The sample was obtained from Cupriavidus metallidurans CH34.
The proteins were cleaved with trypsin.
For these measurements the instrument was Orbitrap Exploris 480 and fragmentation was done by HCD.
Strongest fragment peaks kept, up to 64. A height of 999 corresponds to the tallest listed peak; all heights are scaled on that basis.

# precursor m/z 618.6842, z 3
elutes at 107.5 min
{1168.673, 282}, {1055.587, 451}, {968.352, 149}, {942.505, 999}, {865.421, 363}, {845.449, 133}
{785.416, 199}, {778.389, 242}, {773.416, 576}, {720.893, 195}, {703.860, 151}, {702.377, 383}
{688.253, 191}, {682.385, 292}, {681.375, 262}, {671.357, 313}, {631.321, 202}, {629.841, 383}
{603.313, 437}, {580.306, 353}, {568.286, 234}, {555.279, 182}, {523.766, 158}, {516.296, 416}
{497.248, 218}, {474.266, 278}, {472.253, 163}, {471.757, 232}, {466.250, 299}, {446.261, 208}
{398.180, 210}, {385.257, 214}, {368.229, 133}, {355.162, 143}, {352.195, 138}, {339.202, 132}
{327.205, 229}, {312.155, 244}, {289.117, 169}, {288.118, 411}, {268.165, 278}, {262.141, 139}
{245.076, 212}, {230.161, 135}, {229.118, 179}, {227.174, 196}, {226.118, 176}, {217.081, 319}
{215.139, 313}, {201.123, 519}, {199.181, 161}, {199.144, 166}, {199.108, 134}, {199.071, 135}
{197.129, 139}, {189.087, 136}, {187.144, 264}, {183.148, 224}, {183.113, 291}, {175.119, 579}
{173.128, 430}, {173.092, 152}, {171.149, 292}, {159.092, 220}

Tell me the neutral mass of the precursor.
It comes to 1853.031 Da, via (m/z − 1.00728) × 3.

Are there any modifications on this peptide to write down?
Modifications to report: none.

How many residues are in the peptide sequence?
A total of 17 residues.

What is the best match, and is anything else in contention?
ISEAATLILPYHVAIDK
Confidence: confident

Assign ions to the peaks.
942.505 = y8, 201.123 = b2, 1055.587 = y9, 173.128 = a2, 288.118 = internal-SEA, 682.385 = y6, 183.113 = b2-H2O, 1168.673 = y10, 681.375 = internal-PYHVAI, 312.155 = b3-H2O, 568.286 = internal-PYHVA, 471.757 = y8++, 497.248 = internal-PYHV, 398.180 = internal-PYH, 446.261 = y4, 555.279 = b6-H2O, 262.141 = y2, 845.449 = y7